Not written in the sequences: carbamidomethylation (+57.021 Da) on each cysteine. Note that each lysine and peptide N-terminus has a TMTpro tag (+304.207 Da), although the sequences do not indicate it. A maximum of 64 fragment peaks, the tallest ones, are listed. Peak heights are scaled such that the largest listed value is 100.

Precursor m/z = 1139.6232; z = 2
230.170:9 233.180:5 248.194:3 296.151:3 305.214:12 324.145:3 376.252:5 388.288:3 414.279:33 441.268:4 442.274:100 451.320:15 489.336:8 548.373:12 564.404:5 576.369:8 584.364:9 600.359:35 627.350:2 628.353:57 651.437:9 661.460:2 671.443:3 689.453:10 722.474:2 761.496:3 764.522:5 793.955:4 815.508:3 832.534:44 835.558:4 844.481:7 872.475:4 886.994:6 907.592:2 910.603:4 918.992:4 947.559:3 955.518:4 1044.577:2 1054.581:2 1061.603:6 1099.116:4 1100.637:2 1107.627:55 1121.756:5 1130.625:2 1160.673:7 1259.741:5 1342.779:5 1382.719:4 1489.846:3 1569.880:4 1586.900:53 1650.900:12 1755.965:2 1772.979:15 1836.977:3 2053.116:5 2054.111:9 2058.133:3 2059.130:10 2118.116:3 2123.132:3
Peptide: HWPFM(+15.99)VVNDAGRPK
Estimated confidence: 99%
Formula: C92[13C]14H162N24[15N]4O25S
Calculated mass: 2277.2338 Da
Mass error: -0.8 ppm
Matched intensity: 76%
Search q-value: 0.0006
Source protein: Heat shock cognate 71 kDa protein (HSPA8, P11142)
Species: Homo sapiens
Order taken from the database: P3-F4, G11-R12
Marked peaks: 305.21 tag ion | 414.28 a1 | 442.27 b1 | 451.32 y1 | 548.37 y2 | 600.36 a2 | 628.35 b2 | 761.50 y4 | 815.51 y5-NH3 | 832.53 y5 | 844.48 a4 | 872.48 b4 | 886.99 y13-CH4SO 2+ | 918.99 y13 2+ | 947.56 y6 | 955.52 b5-CH4SO | 1044.58 y7-NH3 | 1054.58 b6-CH4SO | 1061.60 y7 | 1107.63 parent-CH4SO 2+ | 1130.63 parent-H2O 2+ | 1160.67 y8 | 1259.74 y9 | 1342.78 y10-CH4SO | 1382.72 b9-CH4SO | 1489.85 y11-CH4SO | 1586.90 y12-CH4SO | 1650.90 y12 | 1772.98 y13-CH4SO | 1836.98 y13

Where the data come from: Material from Homo sapiens was analysed. Conditions of this sample: material: cells; health: childhood B cell precursor acute lymphoblastic leukemia; extract: soluble protein after heat treatment; fraction: 57. The digestion used trypsin. Acquired on Q Exactive HF with HCD.